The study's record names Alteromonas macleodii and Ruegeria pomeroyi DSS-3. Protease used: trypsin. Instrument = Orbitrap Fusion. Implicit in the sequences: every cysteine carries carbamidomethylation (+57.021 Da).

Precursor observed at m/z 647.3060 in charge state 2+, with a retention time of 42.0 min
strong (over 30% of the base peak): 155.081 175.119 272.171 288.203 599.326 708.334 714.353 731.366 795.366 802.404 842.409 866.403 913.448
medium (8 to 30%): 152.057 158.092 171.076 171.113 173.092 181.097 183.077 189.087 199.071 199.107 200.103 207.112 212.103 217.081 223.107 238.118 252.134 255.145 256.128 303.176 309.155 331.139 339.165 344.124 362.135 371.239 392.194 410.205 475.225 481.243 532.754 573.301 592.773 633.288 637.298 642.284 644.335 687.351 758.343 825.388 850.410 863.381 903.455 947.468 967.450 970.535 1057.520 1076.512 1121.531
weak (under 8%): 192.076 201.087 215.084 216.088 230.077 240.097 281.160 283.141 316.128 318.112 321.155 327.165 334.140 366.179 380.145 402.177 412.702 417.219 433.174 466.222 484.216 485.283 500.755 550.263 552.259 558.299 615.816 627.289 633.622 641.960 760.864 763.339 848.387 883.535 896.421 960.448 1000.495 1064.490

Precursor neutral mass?
1292.597 Da = 2 × (m/z − 1.00728).

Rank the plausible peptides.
{"ATGPTASASM(ox)DIR": 0.99}

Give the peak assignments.
155.081 (b2-H2O); 158.092 (y1-NH3); 173.092 (b2); 175.119 (y1); 212.103 (b3-H2O); 238.118 (internal-TGP-H2O); 256.128 (internal-TGP); 288.203 (y2); 309.155 (b4-H2O); 327.165 (b4); 410.205 (b5-H2O); 475.225 (y9-H2O^2); 481.243 (b6-H2O); 500.755 (y10-CH4SO^2); 532.754 (y10^2); 550.263 (y4); 552.259 (y11-H2O^2); 573.301 (y5-CH4SO); 637.298 (y5); 644.335 (y6-CH4SO); 708.334 (y6); 731.366 (y7-CH4SO); 795.366 (y7); 802.404 (y8-CH4SO); 848.387 (y8-H2O); 866.403 (y8); 903.455 (y9-CH4SO); 967.450 (y9); 1057.520 (y11-CH4SO); 1121.531 (y11)
Probably co-isolated: ESYAQDNNVPR [z=2] - 217.081 (b2); 272.171 (y2); 371.239 (y3); 380.145 (b3); 485.283 (y4); 599.326 (y5); 714.353 (y6); 842.409 (y7); 913.448 (y8); 1076.512 (y9)